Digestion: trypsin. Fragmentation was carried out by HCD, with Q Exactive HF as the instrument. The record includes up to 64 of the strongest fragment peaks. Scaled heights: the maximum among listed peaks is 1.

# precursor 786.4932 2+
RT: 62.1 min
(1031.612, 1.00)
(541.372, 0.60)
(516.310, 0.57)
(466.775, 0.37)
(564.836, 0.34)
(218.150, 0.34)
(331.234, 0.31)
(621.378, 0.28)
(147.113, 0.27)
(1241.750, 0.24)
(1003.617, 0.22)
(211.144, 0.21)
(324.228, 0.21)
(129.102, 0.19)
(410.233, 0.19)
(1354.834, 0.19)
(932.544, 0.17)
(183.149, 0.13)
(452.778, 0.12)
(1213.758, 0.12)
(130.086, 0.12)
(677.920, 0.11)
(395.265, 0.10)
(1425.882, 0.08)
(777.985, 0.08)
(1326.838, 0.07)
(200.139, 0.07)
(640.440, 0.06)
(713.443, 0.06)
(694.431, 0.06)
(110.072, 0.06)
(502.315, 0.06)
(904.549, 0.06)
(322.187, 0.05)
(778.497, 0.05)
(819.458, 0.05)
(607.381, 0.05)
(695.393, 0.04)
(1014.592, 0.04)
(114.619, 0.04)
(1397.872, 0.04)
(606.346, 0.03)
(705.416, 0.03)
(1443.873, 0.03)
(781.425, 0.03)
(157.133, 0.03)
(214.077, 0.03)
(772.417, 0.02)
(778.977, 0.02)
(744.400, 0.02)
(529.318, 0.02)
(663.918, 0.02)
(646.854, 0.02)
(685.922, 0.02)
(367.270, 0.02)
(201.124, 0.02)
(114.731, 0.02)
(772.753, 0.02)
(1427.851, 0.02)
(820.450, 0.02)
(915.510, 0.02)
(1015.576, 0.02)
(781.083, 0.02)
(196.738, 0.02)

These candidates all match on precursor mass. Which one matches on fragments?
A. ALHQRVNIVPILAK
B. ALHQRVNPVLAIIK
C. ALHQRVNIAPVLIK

The answer is ALHQRVNIVPILAK, option A. Series b and y, matched ions: 22 for A, 11 for B and 12 for C.

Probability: 99%
Marked peaks:
* 110.072 = immonium H
* 129.102 = y1-H2O
* 130.086 = y1-NH3
* 147.113 = y1
* 157.133 = a2
* 183.149 = int. PI-CO
* 200.139 = y2-H2O
* 201.124 = y2-NH3
* 211.144 = int. PI
* 218.150 = y2
* 322.187 = b3
* 324.228 = int. PIL
* 331.234 = y3
* 395.265 = int. PILA
* 410.233 = b7^2
* 466.775 = b8^2
* 516.310 = b9^2
* 541.372 = y5
* 564.836 = b10^2
* 606.346 = b5
* 621.378 = b11^2
* 640.440 = y6
* 677.920 = b12^2
* 685.922 = y12-NH3^2
* 694.431 = y12^2
* 705.416 = b6
* 713.443 = b13^2
* 777.985 = precursor-NH3^2
* 819.458 = b7
* 904.549 = a8
* 915.510 = b8-NH3
* 932.544 = b8
* 1003.617 = a9
* 1014.592 = b9-NH3
* 1031.612 = b9
* 1213.758 = a11
* 1241.750 = b11
* 1326.838 = a12
* 1354.834 = b12
* 1397.872 = a13
* 1425.882 = b13